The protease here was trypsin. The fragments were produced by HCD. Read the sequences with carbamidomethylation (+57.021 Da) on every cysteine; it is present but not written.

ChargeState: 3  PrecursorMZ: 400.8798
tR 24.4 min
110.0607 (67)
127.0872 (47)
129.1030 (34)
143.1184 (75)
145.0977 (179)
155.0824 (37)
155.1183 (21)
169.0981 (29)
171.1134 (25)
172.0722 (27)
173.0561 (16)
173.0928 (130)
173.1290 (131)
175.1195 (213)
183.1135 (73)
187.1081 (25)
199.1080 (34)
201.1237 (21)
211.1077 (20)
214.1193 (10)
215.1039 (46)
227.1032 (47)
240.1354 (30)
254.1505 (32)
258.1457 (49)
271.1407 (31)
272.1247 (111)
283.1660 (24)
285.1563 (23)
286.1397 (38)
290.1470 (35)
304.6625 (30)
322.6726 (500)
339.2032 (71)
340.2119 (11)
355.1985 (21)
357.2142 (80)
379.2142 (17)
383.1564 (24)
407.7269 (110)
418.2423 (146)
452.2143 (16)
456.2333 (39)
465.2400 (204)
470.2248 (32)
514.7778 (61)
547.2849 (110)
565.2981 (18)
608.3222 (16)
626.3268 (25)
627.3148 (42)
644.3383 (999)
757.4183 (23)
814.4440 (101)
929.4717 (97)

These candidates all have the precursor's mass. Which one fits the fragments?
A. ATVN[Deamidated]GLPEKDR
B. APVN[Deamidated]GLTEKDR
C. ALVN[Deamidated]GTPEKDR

The peptide is ATVN[Deamidated]GLPEKDR (A). Matches (b and y ions) = 15 for A, 6 for B and 7 for C.

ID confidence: almost certain
Interpreted peaks: 175.1195 y1, 290.1470 y2, 418.2423 y3, 547.2849 y4, 644.3383 y5, 322.6726 y5^2, 757.4183 y6, 379.2142 y6^2, 814.4440 y7, 407.7269 y7^2, 929.4717 y8, 465.2400 y8^2, 514.7778 y9^2, 565.2981 y10^2, 173.0928 b2, 626.3268 y5-18, 627.3148 y5-17, 456.2333 y8-18^2, 155.0824 b2-18, 254.1505 b3-18, 145.0977 a2, 143.1184 internal GL-28, 171.1134 internal GL, 173.0561 internal N[Deamidated]G, 173.1290 internal TV-28, 183.1135 internal TV-18, 187.1081 internal VN[Deamidated]-28, 199.1080 internal PE-28, 201.1237 internal TV, 215.1039 internal VN[Deamidated], 227.1032 internal PE, 240.1354 internal EK-18, 258.1457 internal EK, 272.1247 internal VN[Deamidated]G, 286.1397 internal N[Deamidated]GL, 355.1985 internal PEK, 470.2248 internal PEKD